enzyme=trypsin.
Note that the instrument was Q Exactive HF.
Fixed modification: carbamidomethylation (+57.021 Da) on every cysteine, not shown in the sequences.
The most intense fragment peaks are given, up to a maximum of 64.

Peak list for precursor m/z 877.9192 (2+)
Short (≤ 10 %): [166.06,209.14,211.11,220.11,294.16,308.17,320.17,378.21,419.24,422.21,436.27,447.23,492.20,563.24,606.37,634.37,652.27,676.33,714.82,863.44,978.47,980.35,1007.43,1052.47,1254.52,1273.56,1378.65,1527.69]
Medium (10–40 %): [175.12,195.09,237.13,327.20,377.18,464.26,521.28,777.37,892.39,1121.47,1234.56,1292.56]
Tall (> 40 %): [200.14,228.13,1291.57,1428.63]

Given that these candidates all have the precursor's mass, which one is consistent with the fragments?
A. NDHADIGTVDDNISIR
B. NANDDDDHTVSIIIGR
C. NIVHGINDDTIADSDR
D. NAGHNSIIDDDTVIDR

It is C, NIVHGINDDTIADSDR. Matched fragment ions of the b and y series: 1 for A, 1 for B, 22 for C and 1 for D.

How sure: confident
Fragment matches: 1291.57 y12+; 200.14 a2+; 228.13 b2+; 1428.63 y13+; 377.18 y3+; 175.12 y1+; 1121.47 y10+; 464.26 b4+; 237.13 int VH; 327.20 b3+; 777.37 y7+; 521.28 b5+; 1234.56 y11+; 892.39 y8+; 195.09 int HG; 1527.69 y14+; 634.37 b6+; 1007.43 y9+; 308.17 int HGI; 209.14 int VH-CO; 294.16 int VHG; 714.82 y13++; 563.24 y5+; 436.27 a4+; 863.44 b8+; 1273.56 y12-H2O+; 978.47 b9+; 1378.65 b13+; 492.20 y4+; 676.33 y6+; 422.21 int HGIN; 447.23 b4-NH3+; 211.11 b2-NH3+